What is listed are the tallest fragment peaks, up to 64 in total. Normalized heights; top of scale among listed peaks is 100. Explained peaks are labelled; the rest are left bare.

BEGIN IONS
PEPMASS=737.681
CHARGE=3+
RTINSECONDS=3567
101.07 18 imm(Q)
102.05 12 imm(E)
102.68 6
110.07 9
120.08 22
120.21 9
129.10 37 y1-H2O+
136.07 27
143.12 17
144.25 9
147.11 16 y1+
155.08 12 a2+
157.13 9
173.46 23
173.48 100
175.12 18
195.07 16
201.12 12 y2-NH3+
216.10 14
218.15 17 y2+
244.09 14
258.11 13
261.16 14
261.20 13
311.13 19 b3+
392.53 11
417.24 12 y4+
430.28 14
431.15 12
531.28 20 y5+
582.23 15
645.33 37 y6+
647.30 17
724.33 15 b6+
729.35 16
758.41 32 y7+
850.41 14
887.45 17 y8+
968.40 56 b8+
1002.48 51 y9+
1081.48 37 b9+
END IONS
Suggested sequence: [Gln->pyro-Glu]-QAQQERDELQDEINNQAAK, probability 0.99
Modifications: cyclisation to pyroglutamate on the N-terminus
Monoisotopic mass: 2210.0200 Da
Share of listed intensity explained: 49%
Bonds covered: 12 of 18
Measured neutral mass: 2210.021 Da

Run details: Source organism: Labeo rohita. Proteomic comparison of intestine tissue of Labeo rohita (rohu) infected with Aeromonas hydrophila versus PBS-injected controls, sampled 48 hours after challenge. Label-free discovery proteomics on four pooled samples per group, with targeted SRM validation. Conditions of this sample: material: intestine tissue; treatment: vehicle (PBS injection); time: 48 hours post infection. Protein cleavage by trypsin. Mass spectrometer: Orbitrap Fusion. Fragmentation method: HCD.